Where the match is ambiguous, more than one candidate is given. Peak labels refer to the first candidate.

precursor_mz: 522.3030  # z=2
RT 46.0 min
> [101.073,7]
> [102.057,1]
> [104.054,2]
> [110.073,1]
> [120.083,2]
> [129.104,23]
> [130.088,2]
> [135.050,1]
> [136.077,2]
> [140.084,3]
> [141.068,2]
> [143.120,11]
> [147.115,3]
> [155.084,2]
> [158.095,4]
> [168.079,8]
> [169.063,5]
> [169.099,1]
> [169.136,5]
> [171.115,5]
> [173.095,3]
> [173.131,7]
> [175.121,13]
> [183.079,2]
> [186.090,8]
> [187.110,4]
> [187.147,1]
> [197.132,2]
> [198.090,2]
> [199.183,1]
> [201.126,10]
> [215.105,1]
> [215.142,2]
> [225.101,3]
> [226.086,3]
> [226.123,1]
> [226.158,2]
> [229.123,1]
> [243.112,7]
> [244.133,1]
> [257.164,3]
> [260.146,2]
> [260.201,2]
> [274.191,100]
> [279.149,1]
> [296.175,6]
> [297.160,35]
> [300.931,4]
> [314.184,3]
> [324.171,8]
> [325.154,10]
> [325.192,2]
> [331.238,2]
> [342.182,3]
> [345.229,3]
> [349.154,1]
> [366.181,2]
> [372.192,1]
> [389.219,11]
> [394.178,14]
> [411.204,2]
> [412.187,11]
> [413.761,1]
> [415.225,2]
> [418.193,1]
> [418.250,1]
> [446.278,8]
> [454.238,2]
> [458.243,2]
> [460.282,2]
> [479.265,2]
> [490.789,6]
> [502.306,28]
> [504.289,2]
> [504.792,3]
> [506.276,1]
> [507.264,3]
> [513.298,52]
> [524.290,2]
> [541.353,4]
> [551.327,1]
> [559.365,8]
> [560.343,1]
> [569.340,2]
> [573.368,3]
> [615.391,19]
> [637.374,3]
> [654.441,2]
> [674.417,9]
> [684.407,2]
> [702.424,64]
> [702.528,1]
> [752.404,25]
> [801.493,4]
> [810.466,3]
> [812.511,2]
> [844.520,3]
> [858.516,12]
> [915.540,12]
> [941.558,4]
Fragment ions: 175.121 is y1, 274.191 is y2, 389.219 is y3, 502.306 is y4, 615.391 is y5, 702.424 is y6, 801.493 is y7, 858.516 is y8, 915.540 is y9, 186.090 is b2, 243.112 is b3, 342.182 is b4, 257.164 is y2-NH3, 372.192 is y3-NH3, 684.407 is y6-H2O, 168.079 is b2-H2O, 169.063 is b2-NH3, 225.101 is b3-H2O, 226.086 is b3-NH3, 324.171 is b4-H2O, 325.154 is b4-NH3, 411.204 is b5-H2O, 412.187 is b5-NH3, 524.290 is b6-H2O, 637.374 is b7-H2O, 752.404 is b8-H2O, 101.073 is a1, 158.095 is a2, 513.298 is parent-H2O^2, 169.099 is int(VS-H2O), 173.131 is int(SI-CO), 187.110 is int(VS), 201.126 is int(SI), 215.105 is int(DV), 226.123 is int(GVS-H2O), 229.123 is int(LD), 244.133 is int(GVS)
Best hit: QGGVSILDVR (near certain)
Elemental formula: C44H78N14O15
Calculated mass: 1042.5771 Da
Bond coverage: 9 of 9
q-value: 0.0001
Protein: Rhodanese-like domain-containing protein (CKN69_03540, A0A5F0MGP4)
Measured neutral mass: 1042.591 Da
Residues whose order the peaks leave open: none

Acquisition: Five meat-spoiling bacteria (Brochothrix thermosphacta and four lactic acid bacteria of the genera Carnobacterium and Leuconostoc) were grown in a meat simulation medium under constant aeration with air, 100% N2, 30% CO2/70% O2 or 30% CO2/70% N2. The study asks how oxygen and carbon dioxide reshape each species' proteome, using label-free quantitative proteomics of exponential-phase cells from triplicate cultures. Experimental condition: material: bacterial cells; medium: meat simulation medium; time: exponential growth phase. The digest was prepared with trypsin. The measurements used Q Exactive HF-X as the mass spectrometer and HCD for fragmentation.